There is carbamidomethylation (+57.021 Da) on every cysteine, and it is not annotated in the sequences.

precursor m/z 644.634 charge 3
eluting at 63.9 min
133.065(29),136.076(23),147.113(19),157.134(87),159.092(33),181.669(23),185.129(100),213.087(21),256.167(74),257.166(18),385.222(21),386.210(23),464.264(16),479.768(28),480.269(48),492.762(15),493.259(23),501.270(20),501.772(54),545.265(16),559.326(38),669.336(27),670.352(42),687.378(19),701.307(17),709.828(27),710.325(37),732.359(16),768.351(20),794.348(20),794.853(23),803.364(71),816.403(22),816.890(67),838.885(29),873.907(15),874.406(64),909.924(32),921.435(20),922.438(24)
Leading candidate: IADPAEWQ(deam)VHDGPENPR
ID confidence: 75%
Other contenders: another sequence or form 25%
Measured neutral mass: 1930.880 Da
Assignments: b2 = 185.129 | a2 = 157.134 | y14²⁺ = 816.890 | y15²⁺ = 874.406 | W immonium = 159.092 | y16²⁺ = 909.924 | y6 = 669.336 | y3 = 386.210 | y13²⁺ = 768.351 | y8 = 921.435

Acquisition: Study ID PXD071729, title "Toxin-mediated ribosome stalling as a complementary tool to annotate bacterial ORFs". In terms of species, the sample is from Mycobacterium tuberculosis H37Rv. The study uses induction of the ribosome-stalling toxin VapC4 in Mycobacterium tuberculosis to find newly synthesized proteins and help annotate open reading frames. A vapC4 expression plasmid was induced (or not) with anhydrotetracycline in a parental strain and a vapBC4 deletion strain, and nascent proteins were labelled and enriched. The digesting enzyme was trypsin. Spectra were acquired on Orbitrap Eclipse.